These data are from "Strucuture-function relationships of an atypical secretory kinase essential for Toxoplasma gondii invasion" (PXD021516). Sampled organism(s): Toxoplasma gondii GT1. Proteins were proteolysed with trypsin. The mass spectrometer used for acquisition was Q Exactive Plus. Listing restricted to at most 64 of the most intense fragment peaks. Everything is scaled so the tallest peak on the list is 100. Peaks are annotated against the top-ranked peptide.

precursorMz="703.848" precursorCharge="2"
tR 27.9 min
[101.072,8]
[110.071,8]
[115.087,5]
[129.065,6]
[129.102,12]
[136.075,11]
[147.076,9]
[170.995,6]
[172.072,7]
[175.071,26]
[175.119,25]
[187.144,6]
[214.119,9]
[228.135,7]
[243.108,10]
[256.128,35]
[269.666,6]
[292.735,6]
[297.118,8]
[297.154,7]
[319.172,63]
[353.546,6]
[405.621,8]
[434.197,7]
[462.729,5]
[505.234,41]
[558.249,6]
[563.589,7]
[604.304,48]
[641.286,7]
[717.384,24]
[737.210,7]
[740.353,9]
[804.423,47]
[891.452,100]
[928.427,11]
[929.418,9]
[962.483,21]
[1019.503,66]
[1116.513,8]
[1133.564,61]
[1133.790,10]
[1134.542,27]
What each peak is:
101.07,int(GA-28)
129.07,int(GA)
147.08,a2
172.07,int(NG)
175.07,b2
175.12,y1
214.12,int(VN)
243.11,int(NGA)
256.13,b3-18
319.17,y3
434.20,y4
505.23,y5
604.30,y6
717.38,y7
804.42,y8
891.45,y9
962.48,y10
1019.50,y11
1116.51,y12-17
1133.56,y12
Best candidate: SSVNGASSLVADGSR
Certainty: firm
Calculated monoisotopic mass: 1405.6797 Da
Intensity explained: 76%
Cleavages seen: 12 of 14
Source protein: Leucine rich repeat protein (TGGT1_313370, S7W864)
Position in protein: 30-44